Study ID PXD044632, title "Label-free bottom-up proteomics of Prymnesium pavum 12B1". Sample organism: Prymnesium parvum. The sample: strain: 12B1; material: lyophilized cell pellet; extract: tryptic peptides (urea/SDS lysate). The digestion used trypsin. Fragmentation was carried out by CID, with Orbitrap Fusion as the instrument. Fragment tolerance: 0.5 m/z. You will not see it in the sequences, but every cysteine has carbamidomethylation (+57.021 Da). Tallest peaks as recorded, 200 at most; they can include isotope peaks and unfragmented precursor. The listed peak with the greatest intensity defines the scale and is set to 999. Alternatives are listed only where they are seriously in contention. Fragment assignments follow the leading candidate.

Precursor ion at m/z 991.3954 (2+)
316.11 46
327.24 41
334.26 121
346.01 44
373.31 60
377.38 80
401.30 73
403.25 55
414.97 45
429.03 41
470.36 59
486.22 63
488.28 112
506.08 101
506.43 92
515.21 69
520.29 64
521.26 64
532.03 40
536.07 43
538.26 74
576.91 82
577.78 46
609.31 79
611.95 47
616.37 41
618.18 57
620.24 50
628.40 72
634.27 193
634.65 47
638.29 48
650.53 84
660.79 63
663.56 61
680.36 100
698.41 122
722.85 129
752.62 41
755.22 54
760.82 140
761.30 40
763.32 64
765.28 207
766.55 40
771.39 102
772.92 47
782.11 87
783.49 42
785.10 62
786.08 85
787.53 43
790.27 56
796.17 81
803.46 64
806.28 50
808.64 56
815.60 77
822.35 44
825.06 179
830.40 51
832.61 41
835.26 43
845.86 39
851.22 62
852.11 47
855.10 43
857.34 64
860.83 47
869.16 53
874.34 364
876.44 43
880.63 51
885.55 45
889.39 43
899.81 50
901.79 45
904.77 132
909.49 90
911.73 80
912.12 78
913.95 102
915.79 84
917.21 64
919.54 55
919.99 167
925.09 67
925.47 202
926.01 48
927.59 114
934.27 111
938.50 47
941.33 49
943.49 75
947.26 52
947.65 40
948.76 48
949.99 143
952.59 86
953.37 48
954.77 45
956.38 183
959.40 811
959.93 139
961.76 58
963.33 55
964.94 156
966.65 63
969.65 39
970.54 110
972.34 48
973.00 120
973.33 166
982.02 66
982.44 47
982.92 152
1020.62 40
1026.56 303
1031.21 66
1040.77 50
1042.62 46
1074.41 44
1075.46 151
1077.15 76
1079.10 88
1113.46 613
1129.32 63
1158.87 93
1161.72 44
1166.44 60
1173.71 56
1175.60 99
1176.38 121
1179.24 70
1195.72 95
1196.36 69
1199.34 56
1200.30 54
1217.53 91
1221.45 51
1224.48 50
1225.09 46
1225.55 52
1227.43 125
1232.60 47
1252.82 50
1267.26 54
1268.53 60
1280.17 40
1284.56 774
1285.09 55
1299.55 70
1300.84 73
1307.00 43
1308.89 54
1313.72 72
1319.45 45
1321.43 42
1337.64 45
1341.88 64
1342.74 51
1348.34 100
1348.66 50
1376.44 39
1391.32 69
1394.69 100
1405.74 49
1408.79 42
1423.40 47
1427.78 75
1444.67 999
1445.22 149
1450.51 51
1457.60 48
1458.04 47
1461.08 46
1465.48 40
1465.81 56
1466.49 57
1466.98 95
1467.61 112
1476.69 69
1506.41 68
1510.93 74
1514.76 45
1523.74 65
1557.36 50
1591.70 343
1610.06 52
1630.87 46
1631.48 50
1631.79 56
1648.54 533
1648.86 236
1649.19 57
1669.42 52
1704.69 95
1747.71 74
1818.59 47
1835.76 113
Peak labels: [(377.38, "y_3 +VMK"), (506.08, "y_4 +E"), (634.27, "y_5 +Q"), (765.28, "y_6 +M"), (925.47, "y_7 +C"), (1026.56, "y_8 +T"), (1113.46, "y_9 +S"), (1227.43, "y_10 +N"), (1284.56, "y_11 +G"), (1444.67, "y_12 +C"), (722.85, "y_12^2+"), (1591.70, "y_13 +F"), (1648.54, "y_14 +G"), (825.06, "y_14^2+"), (1747.71, "y_15 +V"), (874.34, "y_15^2+"), (334.26, "b_3 +M(ox)SV"), (538.26, "b_5 +GF"), (698.41, "b_6 +C"), (755.22, "b_7 +G"), (956.38, "b_9 +NS"), (1217.53, "b_11 +TC"), (1348.34, "b_12 +M"), (1476.69, "b_13 +Q"), (1704.69, "b_15 +EV"), (1835.76, "b_16 +M"), (488.28, "y_4-18"), (616.37, "y_5-18"), (316.11, "b_3-18"), (520.29, "b_5-18"), (680.36, "b_6-18")]
Suggested sequence: M(ox)SVGFCGNSTCMQEVMK
Confidence: 99%
Lower-ranked matches: nothing close
Modifications: oxidation on M1; Elemental formula: C78H128N22O28S5; Precursor mass error: -5.5 ppm; Explained intensity: 36%; Bond coverage: 15 of 16; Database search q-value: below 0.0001; Protein match: Tubulin beta chain (AB1Y20_011413, A0AB34ILT0); Species: Prymnesium parvum; Order not shown by the fragments: M1-S2